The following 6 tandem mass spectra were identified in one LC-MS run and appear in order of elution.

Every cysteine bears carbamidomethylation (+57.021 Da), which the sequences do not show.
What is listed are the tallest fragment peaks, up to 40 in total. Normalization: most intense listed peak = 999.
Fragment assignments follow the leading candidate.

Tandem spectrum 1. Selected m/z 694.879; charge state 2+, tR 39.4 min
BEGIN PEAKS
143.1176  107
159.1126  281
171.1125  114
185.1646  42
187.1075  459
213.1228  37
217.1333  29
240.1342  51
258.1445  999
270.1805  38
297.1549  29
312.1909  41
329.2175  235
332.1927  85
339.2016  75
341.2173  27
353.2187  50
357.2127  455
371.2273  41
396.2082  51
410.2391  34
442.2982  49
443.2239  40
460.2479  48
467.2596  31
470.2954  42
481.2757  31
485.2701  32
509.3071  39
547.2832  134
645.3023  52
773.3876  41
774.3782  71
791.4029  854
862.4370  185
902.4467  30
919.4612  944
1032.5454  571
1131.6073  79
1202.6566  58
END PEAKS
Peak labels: 258.1445: b(3) | 919.4612: y(9) | 791.4029: y(7) | 1032.5454: y(10) | 187.1075: b(2) | 357.2127: b(4) | 159.1126: a(2) | 329.2175: a(4) | 862.4370: y(8) | 547.2832: y(5) | 171.1125: int(VA) | 143.1176: int(VA-CO) | 332.1927: y(3) | 1131.6073: y(11) | 339.2016: b(4)-H2O | 774.3782: y(7)-NH3 | 1202.6566: y(12) | 645.3023: int(PFSQGQ) | 240.1342: b(3)-H2O | 396.2082: y(7)++ | 442.2982: a(5) | 460.2479: y(4) | 470.2954: b(5) | 773.3876: y(7)-H2O | 443.2239: y(4)-NH3 | 509.3071: b(6)-H2O | 270.1805: int(VAV) | 341.2173: int(AVIG)
Leading candidate: SVAVIGAPFSQGQK (secure, 99%)
Explained intensity: 94%
Taxon: Homo sapiens
Order taken from the database: S1-V2, P8-F9, G12-K14

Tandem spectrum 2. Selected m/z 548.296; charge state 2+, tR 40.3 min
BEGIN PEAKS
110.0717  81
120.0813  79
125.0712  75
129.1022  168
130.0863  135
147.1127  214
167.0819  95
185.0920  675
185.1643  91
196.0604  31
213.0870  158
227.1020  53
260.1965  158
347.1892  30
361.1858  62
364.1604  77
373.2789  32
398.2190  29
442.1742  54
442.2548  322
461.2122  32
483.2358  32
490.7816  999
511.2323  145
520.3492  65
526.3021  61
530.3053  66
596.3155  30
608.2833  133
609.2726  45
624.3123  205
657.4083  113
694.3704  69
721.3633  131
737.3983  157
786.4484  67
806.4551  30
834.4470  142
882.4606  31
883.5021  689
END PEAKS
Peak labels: 490.7816: y(8)++ | 883.5021: y(7) | 185.0920: a(2) | 442.2548: y(7)++ | 147.1127: y(1) | 624.3123: int(PEHFI) | 129.1022: y(1)-H2O | 260.1965: y(2) | 213.0870: b(2) | 737.3983: int(PEHFIL) | 511.2323: int(PEHF) | 130.0863: y(1)-NH3 | 608.2833: int(PPEHF) | 721.3633: int(PPEHFI) | 657.4083: y(5) | 110.0717: imm. H | 120.0813: imm. F | 364.1604: int(PEH) | 786.4484: y(6) | 520.3492: y(4) | 227.1020: int(PE) | 461.2122: int(PPEH) | 373.2789: y(3) | 398.2190: int(HFI)
Leading candidate: DPPEHFILK (secure, 99%)
Explained intensity: 84%
Taxon: Homo sapiens
Order taken from the database: none

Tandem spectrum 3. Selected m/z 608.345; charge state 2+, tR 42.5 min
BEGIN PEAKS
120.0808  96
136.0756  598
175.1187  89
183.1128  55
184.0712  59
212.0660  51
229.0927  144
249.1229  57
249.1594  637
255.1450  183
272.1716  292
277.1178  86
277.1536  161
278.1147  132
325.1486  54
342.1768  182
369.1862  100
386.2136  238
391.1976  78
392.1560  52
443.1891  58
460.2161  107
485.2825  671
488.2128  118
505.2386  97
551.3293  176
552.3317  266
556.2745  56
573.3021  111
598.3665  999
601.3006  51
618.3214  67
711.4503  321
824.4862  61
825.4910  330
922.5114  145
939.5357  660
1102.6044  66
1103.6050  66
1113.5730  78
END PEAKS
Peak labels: 598.3665: y(5) | 485.2825: y(4) | 939.5357: y(8) | 249.1594: a(2) | 136.0756: imm. Y | 825.4910: y(7) | 711.4503: y(6) | 272.1716: y(2) | 386.2136: y(3) | 255.1450: y(2)-NH3 | 342.1768: int(NNL) | 277.1536: b(2) | 922.5114: y(8)-NH3 | 229.0927: int(NN) | 278.1147: int(YN) | 488.2128: b(4)-NH3 | 369.1862: y(3)-NH3 | 505.2386: b(4) | 175.1187: y(1) | 391.1976: b(3) | 618.3214: b(5) | 1102.6044: y(9) | 1103.6050: y(9) isotope | 392.1560: int(YNN) | 601.3006: b(5)-NH3
Leading candidate: LYNNLIVNPR (secure, 99%)
Explained intensity: 83%
Taxon: Homo sapiens
Order taken from the database: none

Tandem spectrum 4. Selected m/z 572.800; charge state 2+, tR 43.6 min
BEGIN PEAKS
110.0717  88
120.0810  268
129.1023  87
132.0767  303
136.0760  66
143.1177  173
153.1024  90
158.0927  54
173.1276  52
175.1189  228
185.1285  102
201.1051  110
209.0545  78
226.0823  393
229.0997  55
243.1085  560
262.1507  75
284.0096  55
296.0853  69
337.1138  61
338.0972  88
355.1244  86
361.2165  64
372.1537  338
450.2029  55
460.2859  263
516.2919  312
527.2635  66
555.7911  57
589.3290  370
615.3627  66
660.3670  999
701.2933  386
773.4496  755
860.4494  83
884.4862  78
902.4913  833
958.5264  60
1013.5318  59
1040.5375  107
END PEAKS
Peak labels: 660.3670: y(6) | 902.4913: y(8) | 773.4496: y(7) | 243.1085: b(2) | 226.0823: b(2)-NH3 | 589.3290: y(5) | 372.1537: b(3) | 460.2859: y(4) | 175.1189: y(1) | 185.1285: int(LA) | 355.1244: b(3)-NH3 | 884.4862: y(8)-H2O | 262.1507: y(2) | 361.2165: y(3) | 1013.5318: y(9)-NH3 | 158.0927: y(1)-NH3
Leading candidate: NQELAEVVSR (secure, 99%)
Explained intensity: 65%
Taxon: Homo sapiens
Order taken from the database: N1-Q2

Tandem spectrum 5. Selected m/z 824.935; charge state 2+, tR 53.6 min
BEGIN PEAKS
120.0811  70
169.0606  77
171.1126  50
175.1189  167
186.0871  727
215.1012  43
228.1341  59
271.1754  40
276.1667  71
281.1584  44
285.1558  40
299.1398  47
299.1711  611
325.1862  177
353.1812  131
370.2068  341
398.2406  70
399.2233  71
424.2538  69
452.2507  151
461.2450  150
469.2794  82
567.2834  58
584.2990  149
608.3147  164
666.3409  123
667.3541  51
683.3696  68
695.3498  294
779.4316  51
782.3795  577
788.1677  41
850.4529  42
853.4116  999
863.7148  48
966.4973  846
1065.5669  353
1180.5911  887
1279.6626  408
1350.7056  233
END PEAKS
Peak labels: 853.4116: y(8) | 1180.5911: y(11) | 966.4973: y(9) | 186.0871: b(2) | 299.1711: b(3) | 782.3795: y(7) | 1279.6626: y(12) | 1065.5669: y(10) | 370.2068: b(4) | 695.3498: y(6) | 1350.7056: y(13) | 175.1189: y(1) | 608.3147: y(5) | 452.2507: b(5)-NH3 | 461.2450: y(4) | 584.2990: b(6) | 353.1812: b(4)-NH3 | 666.3409: b(7)-NH3 | 469.2794: b(5) | 169.0606: b(2)-NH3 | 276.1667: y(2) | 399.2233: int(LAVD) | 120.0811: imm. F | 398.2406: int(NLAV) | 683.3696: b(7) | 228.1341: int(NL) | 567.2834: b(6)-NH3 | 779.4316: b(8)-NH3 | 171.1126: int(AV) | 281.1584: b(3)-H2O | 215.1012: int(VD) | 271.1754: a(3)
Leading candidate: ANLAVDVIASSFGQTR (secure, 98%)
Explained intensity: 94%
Taxon: Homo sapiens
Order taken from the database: A1-N2, G13-Q14

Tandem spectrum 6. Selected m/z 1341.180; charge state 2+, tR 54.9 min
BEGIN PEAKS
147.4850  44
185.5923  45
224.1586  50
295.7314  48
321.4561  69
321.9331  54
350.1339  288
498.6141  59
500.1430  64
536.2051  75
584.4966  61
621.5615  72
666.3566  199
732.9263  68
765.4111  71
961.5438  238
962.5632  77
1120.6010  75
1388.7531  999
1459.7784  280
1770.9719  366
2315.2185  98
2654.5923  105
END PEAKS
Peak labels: 1388.7531: y(14) | 1770.9719: y(18) | 350.1339: b(3) | 1459.7784: y(15) | 961.5438: y(9) | 666.3566: y(6)
Leading candidate: SFDIDAFDPTLAPATGTPVVGGLTYR (probable, 90%)
Explained intensity: 68%
Taxon: Homo sapiens
Order taken from the database: S1-D3, I4-D8, P9-L11, P13-T17, P18-V20, G21-R26

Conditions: Sample source (organism): Homo sapiens. The spectra were recorded with HCD fragmentation.